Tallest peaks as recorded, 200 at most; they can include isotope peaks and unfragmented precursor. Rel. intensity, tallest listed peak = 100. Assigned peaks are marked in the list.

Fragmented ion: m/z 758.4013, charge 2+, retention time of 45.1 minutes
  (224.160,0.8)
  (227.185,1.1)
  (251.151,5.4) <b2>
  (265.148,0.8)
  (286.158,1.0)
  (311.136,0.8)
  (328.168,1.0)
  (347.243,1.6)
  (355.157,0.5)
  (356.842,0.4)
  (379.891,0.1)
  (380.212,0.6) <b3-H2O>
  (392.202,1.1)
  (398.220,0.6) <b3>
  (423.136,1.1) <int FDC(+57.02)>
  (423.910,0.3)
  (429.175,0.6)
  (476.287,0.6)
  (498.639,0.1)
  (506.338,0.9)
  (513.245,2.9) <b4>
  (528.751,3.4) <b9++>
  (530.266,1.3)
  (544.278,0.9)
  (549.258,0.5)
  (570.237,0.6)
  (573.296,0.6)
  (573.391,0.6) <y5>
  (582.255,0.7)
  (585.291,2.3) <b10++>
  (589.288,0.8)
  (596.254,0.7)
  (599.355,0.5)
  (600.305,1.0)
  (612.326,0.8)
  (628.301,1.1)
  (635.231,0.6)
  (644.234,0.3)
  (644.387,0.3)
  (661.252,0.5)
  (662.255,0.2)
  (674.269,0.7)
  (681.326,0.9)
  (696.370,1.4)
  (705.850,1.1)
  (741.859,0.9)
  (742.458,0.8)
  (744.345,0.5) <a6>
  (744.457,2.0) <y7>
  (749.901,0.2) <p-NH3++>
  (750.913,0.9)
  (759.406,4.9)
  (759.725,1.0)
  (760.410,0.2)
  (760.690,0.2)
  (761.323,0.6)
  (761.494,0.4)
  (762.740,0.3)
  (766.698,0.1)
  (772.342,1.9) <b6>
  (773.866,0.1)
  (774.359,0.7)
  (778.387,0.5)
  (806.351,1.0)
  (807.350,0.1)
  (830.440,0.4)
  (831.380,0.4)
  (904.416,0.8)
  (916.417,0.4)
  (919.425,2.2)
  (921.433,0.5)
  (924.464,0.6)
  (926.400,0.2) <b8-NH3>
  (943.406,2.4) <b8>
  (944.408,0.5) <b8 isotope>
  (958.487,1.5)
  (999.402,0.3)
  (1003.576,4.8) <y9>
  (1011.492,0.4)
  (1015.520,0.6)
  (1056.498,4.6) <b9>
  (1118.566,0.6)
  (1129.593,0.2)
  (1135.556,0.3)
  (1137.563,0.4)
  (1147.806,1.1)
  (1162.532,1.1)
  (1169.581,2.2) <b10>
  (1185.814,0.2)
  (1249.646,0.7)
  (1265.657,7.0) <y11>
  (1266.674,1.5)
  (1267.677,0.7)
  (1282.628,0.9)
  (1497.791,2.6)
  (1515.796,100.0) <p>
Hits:
* HLFDC(+57.02)VGNLLISK: 99%
Modifications: carbamidomethylation on C5
Calculated mass: 1514.7915 Da
Bonds covered: 7 of 12
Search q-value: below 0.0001
Measured neutral mass: 1514.788 Da
Order not fixed by the main ion series: H1-L2, C5-V6, G7-N8, I11-K13

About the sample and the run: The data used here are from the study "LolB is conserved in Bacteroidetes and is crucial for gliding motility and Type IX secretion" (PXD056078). Sample source (organism): Flavobacterium johnsoniae. Peptides were produced with trypsin as the protease. Instrument | timsTOF Pro.